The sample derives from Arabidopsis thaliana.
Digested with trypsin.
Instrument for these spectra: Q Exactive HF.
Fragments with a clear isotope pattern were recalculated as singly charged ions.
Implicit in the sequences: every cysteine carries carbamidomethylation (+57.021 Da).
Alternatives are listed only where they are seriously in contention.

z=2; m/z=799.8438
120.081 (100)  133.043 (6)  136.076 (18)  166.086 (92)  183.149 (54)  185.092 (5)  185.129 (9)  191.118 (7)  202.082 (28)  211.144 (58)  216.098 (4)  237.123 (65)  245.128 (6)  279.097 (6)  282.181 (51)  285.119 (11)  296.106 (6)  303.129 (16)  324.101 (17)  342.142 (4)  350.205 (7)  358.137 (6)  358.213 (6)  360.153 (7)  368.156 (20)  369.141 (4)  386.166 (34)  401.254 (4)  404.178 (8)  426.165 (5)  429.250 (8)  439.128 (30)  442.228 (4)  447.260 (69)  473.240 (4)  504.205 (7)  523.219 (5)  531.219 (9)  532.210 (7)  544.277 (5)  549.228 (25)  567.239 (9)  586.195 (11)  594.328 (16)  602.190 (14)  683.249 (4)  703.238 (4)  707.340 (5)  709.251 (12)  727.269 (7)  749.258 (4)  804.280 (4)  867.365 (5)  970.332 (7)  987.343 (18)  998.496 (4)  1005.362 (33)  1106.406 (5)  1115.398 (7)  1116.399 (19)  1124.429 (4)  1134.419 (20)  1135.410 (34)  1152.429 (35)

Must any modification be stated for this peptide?
None to report.

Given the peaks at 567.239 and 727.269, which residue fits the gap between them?
A gap of 160.030 fits cysteine (C) with carbamidomethylation, residue mass 160.031.

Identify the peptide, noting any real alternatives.
SNTTYCYDFPLAF 99%

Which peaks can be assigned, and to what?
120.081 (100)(imm. F)  133.043 (6)(imm. C(cam))  136.076 (18)(imm. Y)  166.086 (92)(y1)  183.149 (54)(int PL-CO)  185.092 (5)(?)  185.129 (9)(int LA)  191.118 (7)(?)  202.082 (28)(b2)  211.144 (58)(int PL)  216.098 (4)(int NT)  237.123 (65)(y2)  245.128 (6)(int FP)  279.097 (6)(int YD)  282.181 (51)(int PLA)  285.119 (11)(b3-H2O)  296.106 (6)(int YC-CO)  303.129 (16)(b3)  324.101 (17)(int YC)  342.142 (4)(?)  350.205 (7)(y3)  358.137 (6)(?)  358.213 (6)(int FPL)  360.153 (7)(int DFP)  368.156 (20)(?)  369.141 (4)(?)  386.166 (34)(b4-H2O)  401.254 (4)(?)  404.178 (8)(b4)  426.165 (5)(int YDF)  429.250 (8)(y4-H2O)  439.128 (30)(int CYD)  442.228 (4)(?)  447.260 (69)(y4)  473.240 (4)(int DFPL)  504.205 (7)(?)  523.219 (5)(int YDFP)  531.219 (9)(?)  532.210 (7)(?)  544.277 (5)(?)  549.228 (25)(b5-H2O)  567.239 (9)(b5)  586.195 (11)(int CYDF)  594.328 (16)(y5)  602.190 (14)(int YCYD)  683.249 (4)(?)  703.238 (4)(?)  707.340 (5)(?)  709.251 (12)(?)  727.269 (7)(b6)  749.258 (4)(?)  804.280 (4)(?)  867.365 (5)(?)  970.332 (7)(?)  987.343 (18)(b8-H2O)  998.496 (4)(?)  1005.362 (33)(b8)  1106.406 (5)(?)  1115.398 (7)(?)  1116.399 (19)(?)  1124.429 (4)(a9)  1134.419 (20)(b9-H2O)  1135.410 (34)(b9-NH3)  1152.429 (35)(b9)

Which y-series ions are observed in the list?
y1, y2, y3, y4 and y5.